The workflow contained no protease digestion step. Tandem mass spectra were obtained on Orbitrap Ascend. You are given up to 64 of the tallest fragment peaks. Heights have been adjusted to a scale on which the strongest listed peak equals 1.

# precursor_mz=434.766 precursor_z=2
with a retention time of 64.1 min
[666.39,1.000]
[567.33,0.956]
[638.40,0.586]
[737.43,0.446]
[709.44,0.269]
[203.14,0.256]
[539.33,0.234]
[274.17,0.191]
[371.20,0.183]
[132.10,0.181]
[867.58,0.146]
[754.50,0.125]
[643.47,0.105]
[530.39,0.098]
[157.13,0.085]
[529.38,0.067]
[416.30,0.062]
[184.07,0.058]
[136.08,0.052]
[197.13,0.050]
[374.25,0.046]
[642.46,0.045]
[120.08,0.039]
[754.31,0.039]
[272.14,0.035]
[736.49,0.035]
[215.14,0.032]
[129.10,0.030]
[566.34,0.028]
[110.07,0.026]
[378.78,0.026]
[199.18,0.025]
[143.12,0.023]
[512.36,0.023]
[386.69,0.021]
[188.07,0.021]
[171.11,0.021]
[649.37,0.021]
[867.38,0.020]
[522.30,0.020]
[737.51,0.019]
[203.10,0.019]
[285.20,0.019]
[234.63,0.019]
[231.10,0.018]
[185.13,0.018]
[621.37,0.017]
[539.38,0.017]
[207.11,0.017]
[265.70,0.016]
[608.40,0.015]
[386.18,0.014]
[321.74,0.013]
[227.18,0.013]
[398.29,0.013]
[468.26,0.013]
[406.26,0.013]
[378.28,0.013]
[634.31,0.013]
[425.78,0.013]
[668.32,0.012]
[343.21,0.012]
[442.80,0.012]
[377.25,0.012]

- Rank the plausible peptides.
  RDVPVVAI
Conf.: 0.99

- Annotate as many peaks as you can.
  {"132.10": "y_1", "203.14": "y_2", "272.14": "b_2", "371.20": "b_3", "468.26": "b_4", "234.63": "b_4^2+", "567.33": "b_5", "666.39": "b_6", "737.43": "b_7", "185.13": "y_2-18", "649.37": "b_6-17", "343.21": "a_3", "539.33": "a_5", "638.40": "a_6", "709.44": "a_7", "143.12": "VA-28 internal", "171.11": "VA internal", "197.13": "VP internal"}

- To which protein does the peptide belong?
  Cytosolic phospholipase A2 (PLA2G4A, P47712), residues 185 to 192.

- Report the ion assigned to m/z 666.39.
  The annotation at m/z 666.39 is b_6, which stands for the first 6 residues (RDVPVV), charge 1+.

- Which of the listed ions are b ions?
  b2, b3, b4, b5, b6 and b7.